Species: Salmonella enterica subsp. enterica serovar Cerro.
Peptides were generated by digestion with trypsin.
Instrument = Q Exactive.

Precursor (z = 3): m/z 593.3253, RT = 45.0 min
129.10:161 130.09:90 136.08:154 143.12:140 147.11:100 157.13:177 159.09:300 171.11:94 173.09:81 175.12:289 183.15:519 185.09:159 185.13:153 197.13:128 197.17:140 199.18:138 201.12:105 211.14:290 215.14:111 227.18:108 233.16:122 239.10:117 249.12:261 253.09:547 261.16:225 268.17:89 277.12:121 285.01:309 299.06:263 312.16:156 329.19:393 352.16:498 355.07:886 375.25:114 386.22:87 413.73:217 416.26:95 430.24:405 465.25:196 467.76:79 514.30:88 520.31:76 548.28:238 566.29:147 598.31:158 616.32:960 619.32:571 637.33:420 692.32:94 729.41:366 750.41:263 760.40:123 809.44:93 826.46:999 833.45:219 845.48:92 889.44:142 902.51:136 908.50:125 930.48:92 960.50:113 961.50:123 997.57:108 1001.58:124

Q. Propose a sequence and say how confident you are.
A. DHVLTALTTPLWTPGR
Probability correct: 99%
Lower-ranked matches: none in contention

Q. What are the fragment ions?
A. 175.12 is y1 | 329.19 is y3 | 430.24 is y4 | 616.32 is y5 | 729.41 is y6 | 826.46 is y7 | 413.73 is y7++ | 253.09 is b2 | 352.16 is b3 | 465.25 is b4 | 566.29 is b5 | 637.33 is b6 | 750.41 is b7 | 312.16 is y3-NH3 | 598.31 is y5-H2O | 548.28 is b5-H2O | 619.32 is b6-H2O | 833.45 is b8-H2O | 467.76 is b9-H2O++ | 157.13 is int. AL-CO | 173.09 is int. TA | 183.15 is int. PL-CO | 185.13 is int. AL | 197.13 is int. LT-H2O | 211.14 is int. PL | 215.14 is int. LT | 159.09 is immonium W